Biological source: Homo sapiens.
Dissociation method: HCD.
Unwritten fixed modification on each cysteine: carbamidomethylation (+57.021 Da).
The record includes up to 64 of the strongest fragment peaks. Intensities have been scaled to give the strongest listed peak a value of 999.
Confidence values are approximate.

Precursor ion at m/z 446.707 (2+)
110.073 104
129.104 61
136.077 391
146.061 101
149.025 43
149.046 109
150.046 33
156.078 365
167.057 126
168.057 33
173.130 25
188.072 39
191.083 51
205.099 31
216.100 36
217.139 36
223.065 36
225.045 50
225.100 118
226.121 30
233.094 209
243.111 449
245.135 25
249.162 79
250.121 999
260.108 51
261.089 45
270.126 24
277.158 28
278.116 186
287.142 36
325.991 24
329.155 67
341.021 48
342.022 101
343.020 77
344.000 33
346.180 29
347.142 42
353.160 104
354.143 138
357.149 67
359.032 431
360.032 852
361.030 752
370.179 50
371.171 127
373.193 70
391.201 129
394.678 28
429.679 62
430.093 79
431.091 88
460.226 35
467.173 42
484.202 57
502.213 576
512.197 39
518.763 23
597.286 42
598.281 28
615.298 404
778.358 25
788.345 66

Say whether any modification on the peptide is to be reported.
No, nothing to report.

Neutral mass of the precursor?
That works out to 891.399 Da: (m/z − 1.00728) × 2.

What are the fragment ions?
y1 at 156.078; y2 at 243.111; y3 at 371.171; y4 at 502.213; y5 at 615.298; y6 at 778.358; b2 at 278.116; b3 at 391.201; y2-H2O at 225.100; y3-H2O at 353.160; y3-NH3 at 354.143; y4-H2O at 484.202; y5-H2O at 597.286; b2-H2O at 260.108; b2-NH3 at 261.089; b3-H2O at 373.193; a2 at 250.121; internal-QS at 216.100; internal-IM-CO at 217.139; internal-IM at 245.135; internal-YI-CO at 249.162; internal-YI at 277.158; internal-MQS at 347.142; internal-IMQS at 460.226; H immonium at 110.073; Y immonium at 136.077

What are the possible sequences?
{"NYIMQSH": "99%"}

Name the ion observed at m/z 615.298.
m/z 615.298 is assigned as y5, that is, the last 5 residues (IMQSH), charge 1+.